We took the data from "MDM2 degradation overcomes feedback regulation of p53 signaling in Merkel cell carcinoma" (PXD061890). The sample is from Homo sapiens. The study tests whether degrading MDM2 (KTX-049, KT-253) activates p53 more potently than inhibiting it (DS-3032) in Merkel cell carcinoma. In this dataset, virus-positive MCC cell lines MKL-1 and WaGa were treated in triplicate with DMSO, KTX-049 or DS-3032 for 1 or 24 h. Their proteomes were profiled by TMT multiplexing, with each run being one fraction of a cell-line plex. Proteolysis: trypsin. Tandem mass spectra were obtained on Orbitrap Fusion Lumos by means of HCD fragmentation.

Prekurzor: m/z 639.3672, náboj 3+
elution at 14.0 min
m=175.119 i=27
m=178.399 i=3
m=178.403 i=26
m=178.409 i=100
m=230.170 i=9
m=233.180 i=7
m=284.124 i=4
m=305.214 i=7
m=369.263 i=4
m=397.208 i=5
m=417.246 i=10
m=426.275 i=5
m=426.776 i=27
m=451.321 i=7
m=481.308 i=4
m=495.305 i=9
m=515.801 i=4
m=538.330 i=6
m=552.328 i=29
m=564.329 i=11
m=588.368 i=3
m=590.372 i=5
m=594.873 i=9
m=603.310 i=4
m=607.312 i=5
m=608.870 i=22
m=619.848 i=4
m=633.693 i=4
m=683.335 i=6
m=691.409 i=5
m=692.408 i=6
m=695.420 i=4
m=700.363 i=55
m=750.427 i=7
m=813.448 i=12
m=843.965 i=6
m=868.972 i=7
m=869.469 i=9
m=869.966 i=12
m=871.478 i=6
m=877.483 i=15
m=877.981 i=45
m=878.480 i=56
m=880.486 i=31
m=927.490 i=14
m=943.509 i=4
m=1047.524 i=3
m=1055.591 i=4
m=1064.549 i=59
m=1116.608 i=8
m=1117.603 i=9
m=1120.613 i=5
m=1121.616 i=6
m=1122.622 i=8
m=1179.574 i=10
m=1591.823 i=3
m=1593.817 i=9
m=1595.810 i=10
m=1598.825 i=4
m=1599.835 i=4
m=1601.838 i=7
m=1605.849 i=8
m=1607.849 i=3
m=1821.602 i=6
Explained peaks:
m/z 175.119: y1+
m/z 417.246: y3+
m/z 603.310: y5+
m/z 700.363: y6+
m/z 813.448: y7+
m/z 927.490: y8+
m/z 1064.549: y9+
m/z 1179.574: y10+
m/z 369.263: b1++
m/z 426.776: b2++
m/z 495.305: b3++
m/z 552.328: b4++
m/z 608.870: b5++
m/z 750.427: b8++
m/z 683.335: y6-NH3+
m/z 1047.524: y9-NH3+
m/z 633.693: precursor-NH3+++
m/z 284.124: internal PGE
m/z 397.208: internal IPGE
m/z 305.214: whole tag
Putative IDs:
1) [+304.2071]-K[+304.2071]DHNIPGELER, probability 99%
Modifications: a TMTpro tag on the N-terminus and a TMTpro tag on K1
Chemical formula: C71[13C]14H140N20[15N]4O25
Theoretical neutral mass: 1915.0773 Da
Backbone bonds with an ion: 8 of 10
Source protein: Myosin-10 (MYH10, P35580)
Residues: 206-216
Organism: Homo sapiens